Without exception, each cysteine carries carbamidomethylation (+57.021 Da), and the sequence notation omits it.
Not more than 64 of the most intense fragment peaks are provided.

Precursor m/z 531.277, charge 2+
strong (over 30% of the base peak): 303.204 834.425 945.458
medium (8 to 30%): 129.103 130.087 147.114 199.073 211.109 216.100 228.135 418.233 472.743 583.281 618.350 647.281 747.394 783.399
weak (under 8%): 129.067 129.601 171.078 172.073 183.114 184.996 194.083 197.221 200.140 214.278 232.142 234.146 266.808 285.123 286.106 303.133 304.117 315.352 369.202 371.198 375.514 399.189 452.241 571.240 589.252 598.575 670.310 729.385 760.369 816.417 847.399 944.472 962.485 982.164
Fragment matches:
y1-18	129.103
y1-17	130.087
y1	147.114
a2	200.140
b2-17	211.109
internal-QS	216.100
b2	228.135
internal-SES-18	286.106
y3	303.204
internal-SES	304.117
y4	418.233
y9-18(2+)	472.743
y6	618.350
y7-18	729.385
y7	747.394
y8-18	816.417
y8	834.425
y9-18	944.472
y9-17	945.458
y9	962.485
Peptide candidates:
1. VQSESLDGVK (confidence 0.99)
Formula: C44H76N12O18 | Calculated mass: 1060.5401 Da | Intensity explained: 68% | Source protein: Serine/arginine repetitive matrix protein 1-like (LOC113503657, A0A7E5WMZ1) | Species: Trichoplusia ni | Neutral mass: 1060.539 Da

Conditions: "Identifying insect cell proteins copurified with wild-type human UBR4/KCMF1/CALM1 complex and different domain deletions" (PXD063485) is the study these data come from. Sampled organism(s): Trichoplusia ni. Enzyme used for proteolysis: trypsin. How were the spectra acquired? On Orbitrap Exploris 480, using HCD.